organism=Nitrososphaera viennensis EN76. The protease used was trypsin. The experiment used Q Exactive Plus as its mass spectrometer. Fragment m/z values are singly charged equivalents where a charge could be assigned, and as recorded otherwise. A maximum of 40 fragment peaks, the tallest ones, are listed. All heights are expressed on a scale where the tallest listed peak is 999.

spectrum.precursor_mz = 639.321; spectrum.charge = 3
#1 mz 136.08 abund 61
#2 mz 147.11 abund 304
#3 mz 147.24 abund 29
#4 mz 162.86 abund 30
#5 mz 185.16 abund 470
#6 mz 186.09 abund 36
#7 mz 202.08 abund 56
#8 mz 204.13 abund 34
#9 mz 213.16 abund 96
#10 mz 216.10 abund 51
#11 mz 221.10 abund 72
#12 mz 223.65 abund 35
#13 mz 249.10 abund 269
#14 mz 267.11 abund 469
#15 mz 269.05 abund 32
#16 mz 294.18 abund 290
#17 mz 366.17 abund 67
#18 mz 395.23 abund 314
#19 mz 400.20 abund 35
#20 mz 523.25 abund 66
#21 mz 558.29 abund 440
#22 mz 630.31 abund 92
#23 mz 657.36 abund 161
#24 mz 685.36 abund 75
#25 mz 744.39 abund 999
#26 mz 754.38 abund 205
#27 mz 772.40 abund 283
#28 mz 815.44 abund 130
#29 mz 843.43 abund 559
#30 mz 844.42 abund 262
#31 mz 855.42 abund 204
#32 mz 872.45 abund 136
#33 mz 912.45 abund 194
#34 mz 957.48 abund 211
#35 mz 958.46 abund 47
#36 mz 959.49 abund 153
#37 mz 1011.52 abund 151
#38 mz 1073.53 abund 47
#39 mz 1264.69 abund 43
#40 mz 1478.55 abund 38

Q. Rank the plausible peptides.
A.
- IVGRGDSSANSQSVYTFK [confident]

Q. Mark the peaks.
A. y6 at 744.39; b9 at 843.43; a2 at 185.16; y4 at 558.29; y3 at 395.23; y1 at 147.11; y2 at 294.18; b8 at 772.40; b10 at 957.48; b8-H2O at 754.38; y7-NH3 at 855.42; y5 at 657.36; y8 at 959.49; y7 at 872.45; a9 at 815.44; b2 at 213.16; b13++ at 630.31; b7 at 685.36; imm(Y) at 136.08; int. NS at 202.08; int. SQ at 216.10; y9 at 1073.53; int. AN at 186.09

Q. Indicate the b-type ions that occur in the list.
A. b2, b7, b8, b9, b10 and b13.

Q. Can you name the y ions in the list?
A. y1, y2, y3, y4, y5, y6, y7, y8 and y9.

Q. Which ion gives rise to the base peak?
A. m/z 744.39 corresponds to y6, i.e. the last 6 residues (SVYTFK), charge 1+.

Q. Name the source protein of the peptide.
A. Uncharacterized protein (NVIE_025950, A0A060HTV4), residues 38 to 55.